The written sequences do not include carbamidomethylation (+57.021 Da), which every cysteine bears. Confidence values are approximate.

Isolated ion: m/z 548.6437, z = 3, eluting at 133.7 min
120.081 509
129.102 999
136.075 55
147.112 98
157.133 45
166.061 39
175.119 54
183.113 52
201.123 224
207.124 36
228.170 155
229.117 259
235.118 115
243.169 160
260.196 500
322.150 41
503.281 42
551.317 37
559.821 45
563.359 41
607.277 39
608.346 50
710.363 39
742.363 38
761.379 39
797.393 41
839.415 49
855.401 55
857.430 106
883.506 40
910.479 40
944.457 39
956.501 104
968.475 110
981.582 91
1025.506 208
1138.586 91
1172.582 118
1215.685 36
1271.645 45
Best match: LN[+0.9840]LSPHGTFLGFVKL (confident, 98%)
Monoisotopic mass: 1642.9083 Da
Mass error: +0.6 ppm
Share of listed intensity explained: 50%
Cleavages seen: 8 of 14
Neutral mass: 1642.909 Da
Order not shown by the fragments: L1-N2, L3-S4, G7-F9, F12-V13, K14-L15
Peak assignments:
120.081 509 imm F
129.102 999 unassigned
136.075 55 unassigned
147.112 98 unassigned
157.133 45 unassigned
166.061 39 unassigned
175.119 54 unassigned
183.113 52 unassigned
201.123 224 a2
207.124 36 internal-PH-CO
228.170 155 internal-VK
229.117 259 b2
235.118 115 internal-PH
243.169 160 y2-NH3
260.196 500 y2
322.150 41 internal-SPH
503.281 42 unassigned
551.317 37 unassigned
559.821 45 y10 2+
563.359 41 y5
607.277 39 unassigned
608.346 50 y11 2+
710.363 39 unassigned
742.363 38 unassigned
761.379 39 unassigned
797.393 41 unassigned
839.415 49 unassigned
855.401 55 unassigned
857.430 106 unassigned
883.506 40 unassigned
910.479 40 unassigned
944.457 39 unassigned
956.501 104 unassigned
968.475 110 b9
981.582 91 y9
1025.506 208 unassigned
1138.586 91 b11
1172.582 118 unassigned
1215.685 36 y11
1271.645 45 unassigned

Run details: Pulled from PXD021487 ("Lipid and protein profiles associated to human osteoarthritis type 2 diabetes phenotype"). Taxon: Homo sapiens. Sample details: material: cartilage tissue; clinical group: osteoarthritis; extract: tryptic peptide digest. Protein digestion was performed with trypsin. Instrument used: Q Exactive. Fragmentation used: HCD.